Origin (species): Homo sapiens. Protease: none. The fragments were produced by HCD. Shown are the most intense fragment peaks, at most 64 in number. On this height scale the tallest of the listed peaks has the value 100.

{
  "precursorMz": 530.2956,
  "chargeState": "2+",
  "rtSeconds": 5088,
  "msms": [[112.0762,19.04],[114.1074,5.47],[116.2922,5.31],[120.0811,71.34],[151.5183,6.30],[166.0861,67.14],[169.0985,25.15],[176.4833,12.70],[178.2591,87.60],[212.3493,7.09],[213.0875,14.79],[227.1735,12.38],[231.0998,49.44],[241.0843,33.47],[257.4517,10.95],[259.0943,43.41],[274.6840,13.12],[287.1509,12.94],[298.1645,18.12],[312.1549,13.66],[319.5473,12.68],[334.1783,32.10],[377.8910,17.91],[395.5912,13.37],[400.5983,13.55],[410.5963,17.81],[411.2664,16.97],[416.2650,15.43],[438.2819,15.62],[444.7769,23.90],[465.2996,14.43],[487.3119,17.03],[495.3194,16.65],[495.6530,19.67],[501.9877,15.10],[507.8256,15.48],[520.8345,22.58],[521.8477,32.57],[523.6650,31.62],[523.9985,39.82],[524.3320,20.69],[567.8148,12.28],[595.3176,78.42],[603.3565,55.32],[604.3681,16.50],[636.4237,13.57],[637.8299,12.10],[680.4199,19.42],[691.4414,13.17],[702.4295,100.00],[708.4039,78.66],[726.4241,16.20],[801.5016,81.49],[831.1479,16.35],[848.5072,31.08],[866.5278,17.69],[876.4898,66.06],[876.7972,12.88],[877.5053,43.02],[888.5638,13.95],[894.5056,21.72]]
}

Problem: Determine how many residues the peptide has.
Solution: Length: 9 residues.

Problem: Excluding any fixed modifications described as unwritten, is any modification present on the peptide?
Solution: No reportable modification.

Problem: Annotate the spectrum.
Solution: 166.0861 = y1, 334.1783 = y3, 603.3565 = y5, 702.4295 = y6, 801.5016 = y7, 259.0943 = b2, 726.4241 = b6, 894.5056 = b8, 241.0843 = b2-H2O, 595.3176 = b5-H2O, 298.1645 = b5-H2O^2+, 708.4039 = b6-H2O, 876.4898 = b8-H2O, 231.0998 = a2, 169.0985 = internal PA, 438.2819 = internal RLPA, 120.0811 = imm(F)

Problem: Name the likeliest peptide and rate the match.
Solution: EEVVRLPAF
Reliability: 0.99

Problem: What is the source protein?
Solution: 55 kDa erythrocyte membrane protein (MPP1, Q00013), residues 272 to 280.

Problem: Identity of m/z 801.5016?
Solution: m/z 801.5016 is assigned as y7, that is, the last 7 residues (VVRLPAF), charge 1+.

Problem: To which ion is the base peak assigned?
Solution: Identity of m/z 702.4295: y6 - the last 6 residues (VRLPAF), charge 1+.